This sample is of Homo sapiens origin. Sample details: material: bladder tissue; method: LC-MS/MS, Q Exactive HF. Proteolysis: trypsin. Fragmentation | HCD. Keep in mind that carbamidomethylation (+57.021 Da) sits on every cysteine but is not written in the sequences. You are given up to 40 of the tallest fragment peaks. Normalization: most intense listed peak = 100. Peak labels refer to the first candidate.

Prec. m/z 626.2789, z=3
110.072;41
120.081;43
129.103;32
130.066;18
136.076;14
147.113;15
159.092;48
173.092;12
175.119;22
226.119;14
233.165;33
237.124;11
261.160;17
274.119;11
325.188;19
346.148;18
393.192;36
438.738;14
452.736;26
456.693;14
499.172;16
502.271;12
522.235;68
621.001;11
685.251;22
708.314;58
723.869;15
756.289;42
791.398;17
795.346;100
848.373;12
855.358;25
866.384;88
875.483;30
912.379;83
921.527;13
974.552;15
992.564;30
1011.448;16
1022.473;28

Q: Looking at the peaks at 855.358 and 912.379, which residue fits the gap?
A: Here the gap is 57.021, a match for glycine (G) with its residue mass of 57.021.

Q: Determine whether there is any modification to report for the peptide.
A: The answer is no.

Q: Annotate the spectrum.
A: 175.119 = y1 | 393.192 = y3 | 522.235 = y4 | 708.314 = y5 | 795.346 = y6 | 866.384 = y7 | 1022.473 = y9 | 499.172 = b4 | 685.251 = b5 | 756.289 = b6 | 855.358 = b7 | 912.379 = b8 | 456.693 = b8++ | 1011.448 = b9 | 346.148 = y5-NH3++ | 848.373 = y7-H2O | 274.119 = int(SW) | 110.072 = imm H | 159.092 = imm W

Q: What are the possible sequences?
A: NCSHWAVGVASWEMSR
Match probability: 0.99

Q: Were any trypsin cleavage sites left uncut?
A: No, none.